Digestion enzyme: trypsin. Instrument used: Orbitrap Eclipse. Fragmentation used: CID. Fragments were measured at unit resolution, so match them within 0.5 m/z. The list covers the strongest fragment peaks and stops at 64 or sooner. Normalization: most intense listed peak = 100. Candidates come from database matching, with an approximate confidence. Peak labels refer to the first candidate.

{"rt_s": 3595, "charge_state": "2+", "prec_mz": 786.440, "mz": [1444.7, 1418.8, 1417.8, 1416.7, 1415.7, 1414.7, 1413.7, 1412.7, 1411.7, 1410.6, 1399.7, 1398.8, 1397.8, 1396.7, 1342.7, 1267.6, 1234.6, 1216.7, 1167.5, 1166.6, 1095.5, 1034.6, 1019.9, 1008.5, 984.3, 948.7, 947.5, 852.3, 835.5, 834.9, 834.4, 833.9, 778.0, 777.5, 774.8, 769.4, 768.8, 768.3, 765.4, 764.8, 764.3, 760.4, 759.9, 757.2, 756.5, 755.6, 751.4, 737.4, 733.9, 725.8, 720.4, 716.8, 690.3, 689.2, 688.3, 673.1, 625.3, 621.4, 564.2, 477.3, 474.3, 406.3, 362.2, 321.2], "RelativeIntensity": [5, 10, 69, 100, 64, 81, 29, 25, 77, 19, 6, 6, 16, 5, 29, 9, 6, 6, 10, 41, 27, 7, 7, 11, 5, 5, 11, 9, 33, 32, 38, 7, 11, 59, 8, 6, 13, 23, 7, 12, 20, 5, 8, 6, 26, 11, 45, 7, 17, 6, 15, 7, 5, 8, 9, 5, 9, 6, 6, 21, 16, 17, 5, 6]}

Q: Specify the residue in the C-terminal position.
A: R, arginine.

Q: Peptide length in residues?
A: Length: 12 residues.

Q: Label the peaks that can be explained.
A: 321.2 y2-NH3, 406.3 b1, 477.3 b2, 564.2 b3, 621.4 b4, 625.3 y5, 720.4 b5, 777.5 prec-H2O^2, 834.4 b6, 852.3 y7, 947.5 b7, 948.7 b7 13C, 1008.5 y9, 1034.6 b8, 1095.5 y10, 1166.6 y11, 1167.5 y11 13C, 1216.7 b10-H2O, 1234.6 b10, 1397.8 b11, 1398.8 b11 13C

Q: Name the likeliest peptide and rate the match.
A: [TMTpro]-TASGVNISTVYR (0.99)